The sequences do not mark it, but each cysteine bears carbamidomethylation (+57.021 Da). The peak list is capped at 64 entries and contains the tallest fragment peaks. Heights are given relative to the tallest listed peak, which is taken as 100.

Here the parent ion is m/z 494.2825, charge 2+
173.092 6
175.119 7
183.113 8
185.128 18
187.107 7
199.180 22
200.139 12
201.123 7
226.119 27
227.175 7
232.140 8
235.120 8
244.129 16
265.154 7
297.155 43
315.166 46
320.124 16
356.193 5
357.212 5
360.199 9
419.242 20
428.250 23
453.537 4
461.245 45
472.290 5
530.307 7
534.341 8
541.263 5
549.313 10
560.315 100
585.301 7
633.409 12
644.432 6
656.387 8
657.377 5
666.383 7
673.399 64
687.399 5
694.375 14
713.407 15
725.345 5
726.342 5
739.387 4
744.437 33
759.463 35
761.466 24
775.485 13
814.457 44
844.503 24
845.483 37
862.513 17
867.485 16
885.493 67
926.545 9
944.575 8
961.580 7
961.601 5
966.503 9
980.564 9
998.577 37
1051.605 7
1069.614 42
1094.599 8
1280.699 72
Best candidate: (+43.01)-VTAIVTQGR (good, 85%) / something unlisted (speculative, 15%)
PTMs: carbamylation on the N-terminus | Molecular formula: C41H74N14O14 | Monoisotopic mass: 986.5509 Da | Precursor mass error: -0.5 ppm | Intensity explained: 38% | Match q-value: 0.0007 | Measured neutral mass: 986.550 Da
Peak identities: y1 175.119, b2-H2O 226.119, y2 232.140, b2 244.129, b3-H2O 297.155, b3 315.166, y3 360.199, b4 428.250, y4 461.245, y5 560.315, y6 673.399, y7 744.437, y8 845.483

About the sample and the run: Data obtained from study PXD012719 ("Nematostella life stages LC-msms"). Derived from Nematostella vectensis. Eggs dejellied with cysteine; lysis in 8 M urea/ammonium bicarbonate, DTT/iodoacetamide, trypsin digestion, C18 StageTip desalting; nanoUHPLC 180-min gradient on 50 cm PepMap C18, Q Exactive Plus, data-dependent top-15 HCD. Peptides were generated by digestion with trypsin. These are deconvoluted peaks, so an ion of higher charge, the precursor included, can appear at its 1+ m/z.